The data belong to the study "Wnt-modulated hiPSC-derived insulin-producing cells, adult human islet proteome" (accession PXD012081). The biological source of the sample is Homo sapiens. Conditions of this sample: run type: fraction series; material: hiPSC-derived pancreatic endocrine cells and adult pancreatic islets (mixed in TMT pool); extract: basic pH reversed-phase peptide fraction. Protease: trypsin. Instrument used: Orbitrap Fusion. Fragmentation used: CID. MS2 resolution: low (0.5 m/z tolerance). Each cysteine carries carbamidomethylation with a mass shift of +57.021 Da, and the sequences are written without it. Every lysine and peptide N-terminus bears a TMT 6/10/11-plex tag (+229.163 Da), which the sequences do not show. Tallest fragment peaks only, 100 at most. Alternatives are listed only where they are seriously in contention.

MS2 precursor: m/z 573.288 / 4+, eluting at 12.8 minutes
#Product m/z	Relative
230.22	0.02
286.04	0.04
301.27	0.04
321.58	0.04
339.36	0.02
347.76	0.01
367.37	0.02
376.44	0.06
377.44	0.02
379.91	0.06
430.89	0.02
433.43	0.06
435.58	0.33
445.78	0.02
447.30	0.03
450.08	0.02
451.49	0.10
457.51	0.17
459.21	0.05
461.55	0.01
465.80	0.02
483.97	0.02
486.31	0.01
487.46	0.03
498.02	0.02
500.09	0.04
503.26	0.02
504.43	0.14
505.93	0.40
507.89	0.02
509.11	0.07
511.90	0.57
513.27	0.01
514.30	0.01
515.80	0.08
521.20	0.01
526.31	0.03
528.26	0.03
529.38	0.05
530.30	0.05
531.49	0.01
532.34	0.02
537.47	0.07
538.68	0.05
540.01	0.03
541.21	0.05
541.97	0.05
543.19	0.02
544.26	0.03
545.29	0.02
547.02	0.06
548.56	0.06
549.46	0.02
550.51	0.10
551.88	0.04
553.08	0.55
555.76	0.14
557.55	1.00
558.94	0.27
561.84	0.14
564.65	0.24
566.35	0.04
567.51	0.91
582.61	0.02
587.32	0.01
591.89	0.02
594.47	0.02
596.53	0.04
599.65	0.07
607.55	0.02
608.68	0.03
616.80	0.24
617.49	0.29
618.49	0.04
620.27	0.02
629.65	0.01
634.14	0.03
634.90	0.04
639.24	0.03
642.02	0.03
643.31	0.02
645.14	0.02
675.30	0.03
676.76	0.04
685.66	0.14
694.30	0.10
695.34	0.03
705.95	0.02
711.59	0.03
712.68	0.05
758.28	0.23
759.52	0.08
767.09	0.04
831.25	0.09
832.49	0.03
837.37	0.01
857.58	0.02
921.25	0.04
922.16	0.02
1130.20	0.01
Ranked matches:
1) HM[+15.9949]EDYHTDRQDIQK (99%)
Mods: oxidation on M2
Formula: C91[13C]8H154N26[15N]2O32S
Calculated mass: 2289.1214 Da
Intensity explained: 42%
Bond coverage: 7 of 13
Species: Homo sapiens
Observed mass: 2289.123 Da
Residues whose order the peaks leave open: H1-D4, D8-D11
Explained peaks: y7-H2O(2+) 557.55, y10(3+) 511.90, y10-H2O(3+) 505.93, y3 617.49, b11(3+) 558.94, y8(2+) 616.80, b4 758.28, y9(3+) 457.51, y9(2+) 685.66, y2 504.43, y1 376.44, y3 isotope 618.49, y10(2+) 767.09, y7(2+) 566.35, y1 isotope 377.44